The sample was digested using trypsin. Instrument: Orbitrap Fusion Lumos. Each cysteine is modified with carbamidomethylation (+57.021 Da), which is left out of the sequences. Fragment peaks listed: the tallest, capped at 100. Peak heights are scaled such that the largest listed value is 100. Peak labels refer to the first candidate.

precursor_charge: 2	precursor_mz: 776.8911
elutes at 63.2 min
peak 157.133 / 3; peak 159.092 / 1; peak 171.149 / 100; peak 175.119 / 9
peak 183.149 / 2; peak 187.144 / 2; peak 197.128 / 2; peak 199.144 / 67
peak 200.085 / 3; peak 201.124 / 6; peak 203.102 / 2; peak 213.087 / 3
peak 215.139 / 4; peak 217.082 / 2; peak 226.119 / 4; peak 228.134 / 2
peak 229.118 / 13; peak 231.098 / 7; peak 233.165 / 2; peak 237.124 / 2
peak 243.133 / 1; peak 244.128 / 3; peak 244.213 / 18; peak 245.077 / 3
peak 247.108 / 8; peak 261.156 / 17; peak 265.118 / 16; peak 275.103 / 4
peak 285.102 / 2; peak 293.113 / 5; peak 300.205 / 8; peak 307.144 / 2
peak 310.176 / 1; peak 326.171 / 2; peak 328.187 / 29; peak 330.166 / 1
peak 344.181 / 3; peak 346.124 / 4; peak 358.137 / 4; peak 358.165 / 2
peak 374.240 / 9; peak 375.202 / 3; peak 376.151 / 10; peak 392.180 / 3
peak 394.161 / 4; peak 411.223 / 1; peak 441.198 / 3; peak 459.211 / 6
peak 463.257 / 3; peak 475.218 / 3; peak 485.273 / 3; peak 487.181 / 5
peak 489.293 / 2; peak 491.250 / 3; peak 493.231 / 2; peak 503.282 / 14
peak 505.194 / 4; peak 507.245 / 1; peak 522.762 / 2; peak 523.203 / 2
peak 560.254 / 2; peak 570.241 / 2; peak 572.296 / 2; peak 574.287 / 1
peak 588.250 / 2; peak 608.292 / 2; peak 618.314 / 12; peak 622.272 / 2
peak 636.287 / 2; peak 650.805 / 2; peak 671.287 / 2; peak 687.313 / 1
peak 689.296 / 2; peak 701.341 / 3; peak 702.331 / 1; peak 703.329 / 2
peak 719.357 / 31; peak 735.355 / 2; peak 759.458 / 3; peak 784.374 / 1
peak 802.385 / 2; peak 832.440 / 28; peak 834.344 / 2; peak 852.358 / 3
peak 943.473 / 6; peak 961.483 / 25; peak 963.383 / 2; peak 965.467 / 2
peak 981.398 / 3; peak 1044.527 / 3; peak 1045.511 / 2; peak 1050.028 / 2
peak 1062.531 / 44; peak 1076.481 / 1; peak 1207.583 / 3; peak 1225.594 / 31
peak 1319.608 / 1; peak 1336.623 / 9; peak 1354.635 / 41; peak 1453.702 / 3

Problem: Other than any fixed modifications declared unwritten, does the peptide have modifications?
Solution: No, none to report.

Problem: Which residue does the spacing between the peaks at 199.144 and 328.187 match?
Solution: Gap 129.043: glutamate (E), residue mass 129.043.

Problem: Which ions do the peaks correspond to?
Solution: 261.156 (y2+ +NK); 374.240 (y3+ +L); 503.282 (y4+ +E); 618.314 (y5+ +D); 719.357 (y6+ +T); 832.440 (y7+ +L); 961.483 (y8+ +E); 1062.531 (y9+ +T); 1225.594 (y10+ +Y); 1354.635 (y11+ +E); 1453.702 (y12+ +V); 199.144 (b2+ +VV); 328.187 (b3+ +E); 491.250 (b4+ +Y); 244.128 (y2-NH3+); 485.273 (y4-H2O+); 701.341 (y6-H2O+); 702.331 (y6-NH3+); 943.473 (y8-H2O+); 1044.527 (y9-H2O+); 1045.511 (y9-NH3+); 522.762 (y9-H2O++); 1207.583 (y10-H2O+); 1336.623 (y11-H2O+); 310.176 (b3-H2O+); 574.287 (b5-H2O+); 703.329 (b6-H2O+); 171.149 (a2+); 463.257 (a4+); 187.144 (internal LT-CO); 197.128 (internal LT-H2O); 201.124 (internal VE-CO); 203.102 (internal TE-CO); 213.087 (internal TE-H2O); 215.139 (internal LT); 217.082 (internal TD); 228.134 (internal LN); 229.118 (internal VE); 231.098 (internal TE); 237.124 (internal YT-CO); 243.133 (internal EL); 245.077 (internal DE); 247.108 (internal YT-H2O); 265.118 (internal YT); 275.103 (internal EY-H2O); 293.113 (internal EY); 326.171 (internal TEL-H2O); 330.166 (internal LTD); 344.181 (internal TEL); 346.124 (internal TDE); 376.151 (internal EYT-H2O); 392.180 (internal VEY); 394.161 (internal EYT); 459.211 (internal ELTD); 493.231 (internal VEYT); 507.245 (internal YTEL); 523.203 (internal EYTE)

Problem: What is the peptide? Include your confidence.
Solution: VVEYTELTDELNK (0.99)

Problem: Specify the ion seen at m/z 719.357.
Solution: At m/z 719.357: y6+, corresponding to the last 6 residues (TDELNK), charge 1+.

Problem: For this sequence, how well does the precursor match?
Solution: Computed m/z 776.8907, giving +0.5 ppm error.